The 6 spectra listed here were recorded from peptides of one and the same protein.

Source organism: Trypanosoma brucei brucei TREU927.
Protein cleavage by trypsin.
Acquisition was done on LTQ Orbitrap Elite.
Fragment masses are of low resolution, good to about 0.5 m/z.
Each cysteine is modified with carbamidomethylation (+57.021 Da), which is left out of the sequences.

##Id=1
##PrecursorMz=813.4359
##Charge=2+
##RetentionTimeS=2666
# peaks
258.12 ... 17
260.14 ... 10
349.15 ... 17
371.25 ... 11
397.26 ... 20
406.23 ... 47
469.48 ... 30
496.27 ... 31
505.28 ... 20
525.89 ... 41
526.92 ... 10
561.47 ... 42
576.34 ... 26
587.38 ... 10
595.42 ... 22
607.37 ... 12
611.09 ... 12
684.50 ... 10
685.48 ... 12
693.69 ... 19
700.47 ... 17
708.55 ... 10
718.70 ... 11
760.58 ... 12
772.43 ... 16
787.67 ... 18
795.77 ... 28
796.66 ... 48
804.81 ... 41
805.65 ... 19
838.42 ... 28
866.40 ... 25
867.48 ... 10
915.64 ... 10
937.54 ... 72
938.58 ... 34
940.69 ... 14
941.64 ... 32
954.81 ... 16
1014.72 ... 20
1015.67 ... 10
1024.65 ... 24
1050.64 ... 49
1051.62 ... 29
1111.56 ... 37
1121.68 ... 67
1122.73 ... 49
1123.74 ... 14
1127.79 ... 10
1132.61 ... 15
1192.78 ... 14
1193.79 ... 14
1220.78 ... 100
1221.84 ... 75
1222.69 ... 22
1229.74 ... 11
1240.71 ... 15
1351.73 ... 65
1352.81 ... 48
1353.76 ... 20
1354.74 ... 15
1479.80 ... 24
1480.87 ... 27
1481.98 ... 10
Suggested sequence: (pyro)-QERPITSAALAVMQK
Certainty: 99%
Next best: nothing close
Annotation:
258.12,y2-NH3
397.26,b3
406.23,y3
469.48,b9++
505.28,y4
525.89,b10++
561.47,b11++
576.34,y5
607.37,b5
611.09,b12++
693.69,y13++
708.55,b6
760.58,y7
804.81,prec-H2O++
866.40,b8
867.48,b8 M+1
937.54,b9
938.58,b9 M+1
1050.64,b10
1051.62,b10 M+1
1121.68,b11
1122.73,b11 M+1
1132.61,y11
1220.78,b12
1221.84,b12 M+1
1229.74,y12
1351.73,b13
1352.81,b13 M+1
1479.80,b14
1480.87,b14 M+1

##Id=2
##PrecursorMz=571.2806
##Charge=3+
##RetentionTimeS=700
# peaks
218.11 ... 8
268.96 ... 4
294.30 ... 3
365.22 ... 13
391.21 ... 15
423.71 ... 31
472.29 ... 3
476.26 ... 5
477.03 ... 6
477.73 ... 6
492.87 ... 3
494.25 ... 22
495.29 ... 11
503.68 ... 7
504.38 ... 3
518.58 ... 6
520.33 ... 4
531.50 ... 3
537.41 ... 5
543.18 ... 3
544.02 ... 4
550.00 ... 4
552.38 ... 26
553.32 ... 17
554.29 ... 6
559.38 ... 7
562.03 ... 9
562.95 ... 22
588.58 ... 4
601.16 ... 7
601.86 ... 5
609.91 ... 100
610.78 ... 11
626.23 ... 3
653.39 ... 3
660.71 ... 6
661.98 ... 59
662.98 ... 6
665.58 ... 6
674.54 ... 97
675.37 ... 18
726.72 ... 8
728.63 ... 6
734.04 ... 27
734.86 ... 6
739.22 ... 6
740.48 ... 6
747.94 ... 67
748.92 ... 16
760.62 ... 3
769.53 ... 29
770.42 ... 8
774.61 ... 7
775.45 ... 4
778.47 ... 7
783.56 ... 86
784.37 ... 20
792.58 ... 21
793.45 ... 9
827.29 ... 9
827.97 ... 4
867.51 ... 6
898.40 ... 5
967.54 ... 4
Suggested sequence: RSHRPPAWDDEFAK
Certainty: 99%
Next best: nothing close
Annotation:
218.11,y2
365.22,y3
476.26,y4-H2O
494.25,y4
537.41,b4
552.38,b9++
609.91,b10++
674.54,b11++
747.94,b12++
769.53,y13-H2O++
778.47,y13++
783.56,b13++

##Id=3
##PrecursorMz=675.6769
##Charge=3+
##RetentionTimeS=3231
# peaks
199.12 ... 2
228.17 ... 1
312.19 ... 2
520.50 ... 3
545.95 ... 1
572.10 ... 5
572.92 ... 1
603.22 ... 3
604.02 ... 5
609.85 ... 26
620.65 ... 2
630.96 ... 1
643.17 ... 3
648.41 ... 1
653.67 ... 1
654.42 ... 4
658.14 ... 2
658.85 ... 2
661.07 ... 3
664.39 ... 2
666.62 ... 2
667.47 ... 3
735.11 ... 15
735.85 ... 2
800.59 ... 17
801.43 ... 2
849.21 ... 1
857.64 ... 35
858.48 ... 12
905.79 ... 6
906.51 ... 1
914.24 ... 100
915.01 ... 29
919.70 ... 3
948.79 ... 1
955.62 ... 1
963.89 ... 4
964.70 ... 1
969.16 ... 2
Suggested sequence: VVLNMNDAEIREYLMSK
Certainty: 99%
Next best: nothing close
Annotation:
199.12,b2
520.50,y8++
572.10,y14+++
609.85,y15+++
620.65,y10++
654.42,b6-NH3
735.11,y12++
800.59,y13++
857.64,y14++
914.24,y15++
963.89,y16++

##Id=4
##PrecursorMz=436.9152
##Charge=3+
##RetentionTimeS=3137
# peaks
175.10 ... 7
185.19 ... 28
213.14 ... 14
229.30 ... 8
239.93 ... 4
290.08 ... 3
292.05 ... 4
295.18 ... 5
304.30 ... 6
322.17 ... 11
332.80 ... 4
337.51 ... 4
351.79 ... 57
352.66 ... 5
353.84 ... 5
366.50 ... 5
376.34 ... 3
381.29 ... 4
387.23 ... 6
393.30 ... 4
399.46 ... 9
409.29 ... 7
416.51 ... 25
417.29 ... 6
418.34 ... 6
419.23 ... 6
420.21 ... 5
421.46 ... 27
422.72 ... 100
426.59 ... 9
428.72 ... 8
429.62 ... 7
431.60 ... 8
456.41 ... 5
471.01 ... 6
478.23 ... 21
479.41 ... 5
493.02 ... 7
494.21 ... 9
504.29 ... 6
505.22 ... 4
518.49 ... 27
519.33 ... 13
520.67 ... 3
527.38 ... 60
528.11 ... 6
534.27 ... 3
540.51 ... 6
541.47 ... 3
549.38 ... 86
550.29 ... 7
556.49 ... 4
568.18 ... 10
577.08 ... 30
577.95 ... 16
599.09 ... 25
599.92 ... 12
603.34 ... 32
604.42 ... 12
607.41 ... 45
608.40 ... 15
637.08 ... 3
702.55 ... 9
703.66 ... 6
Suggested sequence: VIYQVVEGVFR
Certainty: 99%
Next best: nothing close
Annotation:
175.10,y1
185.19,a2
213.14,b2
322.17,y2
351.79,b6++
353.84,y6++
376.34,b3
416.51,b7++
478.23,y4
479.41,y4 M+1
494.21,b9++
504.29,b4
603.34,b5
604.42,b5 M+1
607.41,y5
608.40,y5 M+1
702.55,b6

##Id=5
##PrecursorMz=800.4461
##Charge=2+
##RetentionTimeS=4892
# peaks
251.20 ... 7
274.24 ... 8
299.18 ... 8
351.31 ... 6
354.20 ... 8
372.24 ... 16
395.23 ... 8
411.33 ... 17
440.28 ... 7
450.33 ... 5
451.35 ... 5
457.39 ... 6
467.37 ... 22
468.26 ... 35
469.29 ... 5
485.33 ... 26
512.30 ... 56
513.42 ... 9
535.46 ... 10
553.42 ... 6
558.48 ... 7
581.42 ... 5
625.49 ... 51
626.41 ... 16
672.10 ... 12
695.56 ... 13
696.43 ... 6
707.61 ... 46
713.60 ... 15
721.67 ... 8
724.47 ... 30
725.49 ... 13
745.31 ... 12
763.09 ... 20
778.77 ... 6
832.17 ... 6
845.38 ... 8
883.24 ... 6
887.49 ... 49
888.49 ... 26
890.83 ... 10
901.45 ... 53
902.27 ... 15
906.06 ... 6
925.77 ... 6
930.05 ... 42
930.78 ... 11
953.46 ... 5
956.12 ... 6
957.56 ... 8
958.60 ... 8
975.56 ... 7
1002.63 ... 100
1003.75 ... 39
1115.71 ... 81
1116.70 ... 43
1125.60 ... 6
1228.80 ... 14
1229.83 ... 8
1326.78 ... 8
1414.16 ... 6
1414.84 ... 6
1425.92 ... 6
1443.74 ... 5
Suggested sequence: SVANIIDYVLTHVR
Certainty: 99%
Next best: nothing close
Annotation:
274.24,y2
354.20,b4-H2O
372.24,b4
411.33,y3
457.39,a5
467.37,b5-H2O
468.26,b5-NH3
469.29,b5-NH3 M+1
485.33,b5
512.30,y4
513.42,y4 M+1
558.48,y9++
581.42,b6-NH3
625.49,y5
626.41,y5 M+1
672.10,y11++
695.56,b7-H2O
707.61,y12++
713.60,b7 or b13++
724.47,y6
725.49,y6 M+1
887.49,y7
888.49,y7 M+1
957.56,b9-H2O
975.56,b9
1002.63,y8
1003.75,y8 M+1
1115.71,y9
1116.70,y9 M+1
1228.80,y10
1229.83,y10 M+1
1326.78,b12
1425.92,b13

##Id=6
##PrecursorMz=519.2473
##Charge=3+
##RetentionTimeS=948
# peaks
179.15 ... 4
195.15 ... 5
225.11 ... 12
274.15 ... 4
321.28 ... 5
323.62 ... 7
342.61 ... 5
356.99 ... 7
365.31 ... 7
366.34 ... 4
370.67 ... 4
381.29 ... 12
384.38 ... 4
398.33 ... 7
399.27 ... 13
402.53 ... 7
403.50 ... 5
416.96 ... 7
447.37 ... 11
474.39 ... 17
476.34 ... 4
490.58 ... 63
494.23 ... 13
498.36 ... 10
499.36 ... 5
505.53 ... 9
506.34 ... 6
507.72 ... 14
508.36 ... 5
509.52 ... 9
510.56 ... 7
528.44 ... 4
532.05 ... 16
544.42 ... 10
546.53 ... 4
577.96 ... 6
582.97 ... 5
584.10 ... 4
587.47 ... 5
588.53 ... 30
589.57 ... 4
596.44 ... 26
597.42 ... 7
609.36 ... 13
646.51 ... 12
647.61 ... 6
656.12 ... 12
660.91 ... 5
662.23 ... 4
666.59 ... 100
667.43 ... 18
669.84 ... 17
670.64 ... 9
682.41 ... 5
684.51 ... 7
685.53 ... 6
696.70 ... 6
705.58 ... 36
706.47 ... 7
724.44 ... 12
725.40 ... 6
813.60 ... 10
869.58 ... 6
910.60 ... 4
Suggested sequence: SHRPPAWDDEFAK
Certainty: 99%
Next best: nothing close
Annotation:
225.11,b2
365.31,y3
381.29,b3
416.96,b7++
474.39,b8++
476.34,y4-H2O
490.58,y12+++
494.23,y4
532.05,b9++
588.53,y10++
596.44,b10++
609.36,y5
646.51,b6
647.61,b6 M+1
666.59,y11++
669.84,b11++
705.58,b12++
724.44,y6
725.40,y6 M+1
910.60,y7

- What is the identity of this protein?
  Uncharacterized protein (Tb11.01.2340, Q383M2).

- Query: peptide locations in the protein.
  RSHRPPAWDDEFAK (103-116), SHRPPAWDDEFAK (104-116), VVLNMNDAEIREYLMSK (117-133), VIYQVVEGVFR (182-192), SVANIIDYVLTHVR (205-218), QERPITSAALAVMQK (229-243).

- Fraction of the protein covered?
  71 of 333 residues covered (21%).